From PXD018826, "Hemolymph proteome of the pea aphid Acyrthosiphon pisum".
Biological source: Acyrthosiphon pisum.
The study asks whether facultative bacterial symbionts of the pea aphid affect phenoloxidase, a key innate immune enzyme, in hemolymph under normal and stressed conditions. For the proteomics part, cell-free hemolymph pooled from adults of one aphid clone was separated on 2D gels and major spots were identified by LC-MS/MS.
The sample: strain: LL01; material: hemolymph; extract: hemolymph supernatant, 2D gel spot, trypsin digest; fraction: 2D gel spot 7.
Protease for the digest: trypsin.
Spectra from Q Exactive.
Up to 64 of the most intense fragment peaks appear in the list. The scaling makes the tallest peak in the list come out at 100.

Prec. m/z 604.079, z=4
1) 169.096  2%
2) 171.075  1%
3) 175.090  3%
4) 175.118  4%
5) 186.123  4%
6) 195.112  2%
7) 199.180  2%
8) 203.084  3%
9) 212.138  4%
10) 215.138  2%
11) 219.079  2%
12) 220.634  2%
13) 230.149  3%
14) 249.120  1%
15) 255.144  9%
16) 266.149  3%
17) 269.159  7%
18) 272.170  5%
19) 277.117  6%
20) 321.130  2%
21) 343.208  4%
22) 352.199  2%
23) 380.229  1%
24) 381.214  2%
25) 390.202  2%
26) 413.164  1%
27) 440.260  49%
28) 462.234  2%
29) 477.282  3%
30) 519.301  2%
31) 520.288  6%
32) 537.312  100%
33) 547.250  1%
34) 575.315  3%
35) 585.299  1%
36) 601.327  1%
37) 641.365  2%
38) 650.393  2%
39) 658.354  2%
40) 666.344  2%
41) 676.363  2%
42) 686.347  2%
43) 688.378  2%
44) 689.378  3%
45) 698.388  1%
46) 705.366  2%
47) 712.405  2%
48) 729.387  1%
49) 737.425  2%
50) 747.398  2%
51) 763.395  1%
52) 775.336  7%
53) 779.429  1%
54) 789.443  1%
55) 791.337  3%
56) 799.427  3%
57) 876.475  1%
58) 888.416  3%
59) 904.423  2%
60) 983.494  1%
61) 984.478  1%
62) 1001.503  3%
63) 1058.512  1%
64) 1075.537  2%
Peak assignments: y1 +R (175.118), y2 +P (272.170), y3 +A (343.208), y4 +P (440.260), y4²⁺ (220.634), y5 +P (537.312), y5²⁺ (269.159), y6 +I (650.393), y7 +S (737.425), b2 +AM (203.084), b5 +TKD (547.250), b7 +NN (775.336), b8 +L (888.416), b9 +L (1001.503), b10 +G (1058.512), y2-NH3 (255.144), y5-NH3 (520.288), y13-NH3²⁺ (698.388), b9-H2O (983.494), b9-NH3 (984.478), b11-NH3²⁺ (585.299), a2 (175.090), int. PA (169.096), int. GK (186.123), int. PP (195.112), int. TK-H2O (212.138), int. LT (215.138), int. TK (230.149), int. FE-CO (249.120), int. PPA (266.149), int. FE (277.117), int. FEL (390.202), int. GKFE (462.234)
Sequence: AMTKDNNLLGKFELTSIPPAPR
Probability: 99%
Modified residues: none | Elemental formula: C107H177N29O32S | Calculated monoisotopic mass: 2412.2835 Da | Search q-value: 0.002 | From protein: Heat shock 70 kDa protein cognate 4 (A0A8R2A6W2) | Protein's organism: Acyrthosiphon pisum | Observed mass: 2412.287 Da | Order taken from the database: A1-M2, T3-D5, K11-T15